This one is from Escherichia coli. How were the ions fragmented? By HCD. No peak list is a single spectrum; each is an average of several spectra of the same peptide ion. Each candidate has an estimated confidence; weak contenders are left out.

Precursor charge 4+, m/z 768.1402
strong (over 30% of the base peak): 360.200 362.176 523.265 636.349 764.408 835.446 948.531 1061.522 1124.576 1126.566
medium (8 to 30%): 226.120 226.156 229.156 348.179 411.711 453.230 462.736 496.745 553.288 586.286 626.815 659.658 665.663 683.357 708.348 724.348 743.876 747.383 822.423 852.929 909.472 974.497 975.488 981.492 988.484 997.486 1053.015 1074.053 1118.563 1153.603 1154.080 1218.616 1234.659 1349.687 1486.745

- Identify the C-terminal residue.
  That is arginine (R).

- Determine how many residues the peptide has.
  28 residues long.

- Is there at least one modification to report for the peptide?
  Nope.

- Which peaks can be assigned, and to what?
  b2 226.156
y3 360.200
b7^2+ 362.176
b8^2+ 411.711
b9-H2O^2+ 453.230
b10-H2O^2+ 496.745
y4 523.265
b11-H2O^2+ 553.288
b6 586.286
b12^2+ 626.815
y5 636.349
b13^2+ 683.357
y13^2+ 743.876
y6-NH3 747.383
y6 764.408
y7 835.446
y15^2+ 852.929
y16^2+ 909.472
y8 948.531
b19-H2O^2+ 988.484
b19^2+ 997.486
b20^2+ 1061.522
y19^2+ 1074.053
y20^2+ 1124.576
y11 1234.659
y12 1349.687
y13 1486.745

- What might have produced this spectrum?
  * KPTSDGHVTSLELFAHDGTQIAQLYGQR (0.99)